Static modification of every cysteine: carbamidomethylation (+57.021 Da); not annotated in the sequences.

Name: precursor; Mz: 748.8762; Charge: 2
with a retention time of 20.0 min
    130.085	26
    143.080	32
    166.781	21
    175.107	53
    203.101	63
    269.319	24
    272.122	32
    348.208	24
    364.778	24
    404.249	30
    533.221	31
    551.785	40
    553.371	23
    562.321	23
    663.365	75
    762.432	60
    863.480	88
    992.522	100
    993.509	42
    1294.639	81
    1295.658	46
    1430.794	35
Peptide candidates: {"TTSSQETVTSASGLK": "very strong"}
Mods: none | Molecular formula: C60H105N17O27 | Mass error: +0.8 ppm | Matched intensity: 69% | Cleavages seen: 7 of 14 | Protein: Remorin_C domain-containing protein (hpo-32, P91017) | Protein positions: 119-133 | Precursor neutral mass: 1495.738 Da | Order taken from the database: S3-Q5, S10-A11, S12-K15
Fragment assignments: 404.249 is y4 | 562.321 is y6 | 663.365 is y7 | 762.432 is y8 | 863.480 is y9 | 992.522 is y10 | 1294.639 is y13 | 203.101 is b2 | 130.085 is y1-NH3 | 551.785 is y11-H2O++ | 272.122 is b3-H2O | 175.107 is a2

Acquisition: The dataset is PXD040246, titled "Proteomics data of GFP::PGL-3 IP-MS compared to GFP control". Source species: Caenorhabditis elegans. Conditions of this sample: material: embryos; treatment: heat stress (26 °C); extract: GFP-Trap immunoprecipitation. The proteins had been digested by trypsin. Measured on Orbitrap Exploris 480 (HCD).